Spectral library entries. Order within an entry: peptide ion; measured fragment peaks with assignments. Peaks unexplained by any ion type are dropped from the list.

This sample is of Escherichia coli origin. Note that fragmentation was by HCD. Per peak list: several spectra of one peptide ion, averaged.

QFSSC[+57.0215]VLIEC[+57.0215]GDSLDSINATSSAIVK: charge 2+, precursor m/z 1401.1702
'246.182','380' = y2
'248.140','160' = a2
'259.108','67' = b2-NH3
'276.135','140' = b2
'346.140','103' = b3-NH3
'359.266','250' = y3
'363.166','84' = b3
'430.304','196' = y4
'517.336','254' = y5
'604.368','478' = y6
'705.416','488' = y7
'776.454','367' = y8
'890.497','999' = y9
'1003.582','238' = y10
'1090.619','593' = y11
'1205.641','733' = y12
'1318.729','273' = y13
'1405.759','469' = y14
'1520.785','158' = y15
'1577.807','533' = y16
How sure: confident

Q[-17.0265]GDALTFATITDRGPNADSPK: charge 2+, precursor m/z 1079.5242
'129.102','352' = y1-H2O
'147.112','280' = y1
'226.154','143' = y2-H2O
'244.165','968' = y2
'327.129','276' = a4
'331.197','999' = y3
'355.124','762' = b4
'440.212','221' = a5
'446.223','160' = y4
'468.207','454' = b5
'551.245','793' = b6-H2O
'569.256','732' = b6
'686.347','153' = y13(2+)
'698.312','498' = b7-H2O
'785.379','156' = y8
'787.361','181' = b8
'795.399','239' = y15(2+)
'845.923','321' = y16(2+)
'937.981','392' = y18(2+)
'941.478','504' = y9
'1056.503','145' = y10
'1057.509','161' = y10 iso1
'1070.517','652' = p-H2O(2+)
'1157.552','495' = y11
'1270.640','298' = y12
'1371.685','501' = y13
'1442.723','475' = y14
'1589.793','331' = y15
'1690.838','275' = y16
'1827.859','535' = b18
'1828.833','395' = b18 iso1
'1914.887','312' = b19
How sure: confident

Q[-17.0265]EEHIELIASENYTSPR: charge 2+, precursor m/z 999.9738
'175.119','56' = y1
'223.155','32' = int. HI-CO
'251.150','36' = int. HI
'255.145','49' = y2-NH3
'267.109','36' = int. EH
'272.172','104' = y2
'359.203','82' = y3
'460.252','66' = y4
'479.188','338' = a4
'507.183','999' = b4
'592.272','283' = a5
'620.267','438' = b5
'623.315','67' = y5
'721.315','59' = a6
'737.357','127' = y6
'749.309','754' = b6
'815.415','71' = y14(2+)
'834.398','81' = a7
'862.393','601' = b7
'866.399','94' = y7
'947.483','49' = a8
'953.431','350' = y8
'975.477','279' = b8
'990.971','94' = p-H2O(2+)
'991.470','124' = p-H2O(2+) iso1
'1007.451','23' = y9-NH3
'1024.469','839' = y9
'1046.514','122' = b9
'1137.553','524' = y10
'1250.638','400' = y11
'1361.670','55' = y12-H2O
'1376.629','23' = b12
'1379.681','730' = y12
'1492.764','273' = y13
How sure: confident

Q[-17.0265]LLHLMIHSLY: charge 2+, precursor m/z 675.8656
'110.073','999' = H immonium
'136.077','260' = Y immonium
'182.083','133' = y1
'447.277','170' = a4
'475.271','348' = b4
'485.275','506' = b8(2+)
'519.261','113' = y4
'519.785','600' = b9-H2O(2+)
'528.791','514' = b9(2+)
'588.356','237' = b5
'719.396','359' = b6
How sure: confident